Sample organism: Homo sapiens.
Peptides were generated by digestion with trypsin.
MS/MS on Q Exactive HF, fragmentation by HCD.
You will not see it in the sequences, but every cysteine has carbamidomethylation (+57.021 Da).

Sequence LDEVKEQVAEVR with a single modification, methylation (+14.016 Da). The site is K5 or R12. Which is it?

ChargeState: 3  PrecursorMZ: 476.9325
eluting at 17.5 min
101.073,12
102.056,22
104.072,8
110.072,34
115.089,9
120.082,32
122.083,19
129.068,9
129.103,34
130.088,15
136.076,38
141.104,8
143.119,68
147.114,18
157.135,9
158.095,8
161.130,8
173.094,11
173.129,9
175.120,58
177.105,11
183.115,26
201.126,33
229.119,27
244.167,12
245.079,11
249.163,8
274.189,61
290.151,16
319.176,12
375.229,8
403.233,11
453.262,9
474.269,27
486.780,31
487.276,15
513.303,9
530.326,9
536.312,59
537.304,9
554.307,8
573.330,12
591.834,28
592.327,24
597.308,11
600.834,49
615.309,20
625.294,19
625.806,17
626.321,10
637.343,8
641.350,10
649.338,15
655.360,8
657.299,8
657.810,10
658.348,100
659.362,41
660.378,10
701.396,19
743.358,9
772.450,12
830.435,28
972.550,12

K5 bears the modification, and the peptide is LDEVK(+14.02)EQVAEVR. Agreement with y1 at 175.120, y2 at 274.189 and y7 at 830.435 is found for K5 but not for R12.

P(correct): 0.90
Annotation: immonium Q at 101.073, immonium E at 102.056, y1-NH3 at 158.095, y1 at 175.120, a2 at 201.126, b2 at 229.119, internal-DE at 245.079, y2 at 274.189, y3 at 403.233, y4 at 474.269, y8++ at 486.780, y9++ at 536.312, y5 at 573.330, y10-H2O++ at 591.834, y10-NH3++ at 592.327, y10++ at 600.834, y11-H2O++ at 649.338, y11++ at 658.348, y6 at 701.396, y7 at 830.435, y8 at 972.550